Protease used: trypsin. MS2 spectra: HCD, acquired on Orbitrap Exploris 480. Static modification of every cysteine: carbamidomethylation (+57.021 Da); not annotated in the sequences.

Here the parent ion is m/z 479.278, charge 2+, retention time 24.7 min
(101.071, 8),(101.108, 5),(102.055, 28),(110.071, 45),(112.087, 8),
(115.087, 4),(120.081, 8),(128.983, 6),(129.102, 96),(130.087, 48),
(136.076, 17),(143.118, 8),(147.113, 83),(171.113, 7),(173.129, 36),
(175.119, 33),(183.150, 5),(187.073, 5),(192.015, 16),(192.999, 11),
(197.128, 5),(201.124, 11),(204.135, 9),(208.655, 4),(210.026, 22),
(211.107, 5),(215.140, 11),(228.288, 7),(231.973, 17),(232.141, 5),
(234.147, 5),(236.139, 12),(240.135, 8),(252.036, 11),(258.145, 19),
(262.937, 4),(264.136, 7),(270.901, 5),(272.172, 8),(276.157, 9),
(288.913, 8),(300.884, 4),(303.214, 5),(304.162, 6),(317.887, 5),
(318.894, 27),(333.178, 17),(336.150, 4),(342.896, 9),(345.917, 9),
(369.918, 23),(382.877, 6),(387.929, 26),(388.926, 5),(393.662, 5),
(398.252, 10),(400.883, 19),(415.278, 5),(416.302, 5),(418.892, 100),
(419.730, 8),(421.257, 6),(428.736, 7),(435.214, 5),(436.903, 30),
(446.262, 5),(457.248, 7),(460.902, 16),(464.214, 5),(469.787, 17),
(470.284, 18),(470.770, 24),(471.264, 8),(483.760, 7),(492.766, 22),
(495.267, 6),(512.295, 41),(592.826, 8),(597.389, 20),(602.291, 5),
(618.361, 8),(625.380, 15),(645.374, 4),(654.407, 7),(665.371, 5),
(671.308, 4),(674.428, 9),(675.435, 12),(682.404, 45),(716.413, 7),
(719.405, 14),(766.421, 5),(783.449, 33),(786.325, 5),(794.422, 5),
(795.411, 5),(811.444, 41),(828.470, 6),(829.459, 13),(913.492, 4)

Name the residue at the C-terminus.
Lysine, written K.

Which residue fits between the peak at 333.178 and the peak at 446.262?
The difference is 113.084, which corresponds to leucine or isoleucine (L/I), residue mass 113.084.

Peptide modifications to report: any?
No, there is none to report.

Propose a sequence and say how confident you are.
RLQNLGEK
Posterior probability: 98%

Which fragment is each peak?
  129.102 y1-18
  147.113 y1
  130.087 y1-17
  682.404 b6
  512.295 b4
  811.444 b7
  783.449 a7
  102.055 immonium E
  470.770 parent-17^2+
  258.145 y2-18
  333.178 y3
  625.380 b5
  398.252 b3
  276.157 y2
  112.087 immonium R-17
  101.071 immonium Q
  654.407 a6
  495.267 b4-17
  794.422 b7-17
  665.371 b6-17
  446.262 y4
  101.108 immonium K

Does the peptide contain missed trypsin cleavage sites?
1, C-terminal to R1.

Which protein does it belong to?
Carboxypeptidase Q (A0A8R2ARH5), residues 243 to 250.

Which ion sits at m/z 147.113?
At m/z 147.113: y1, corresponding to the last residue (K), charge 1+.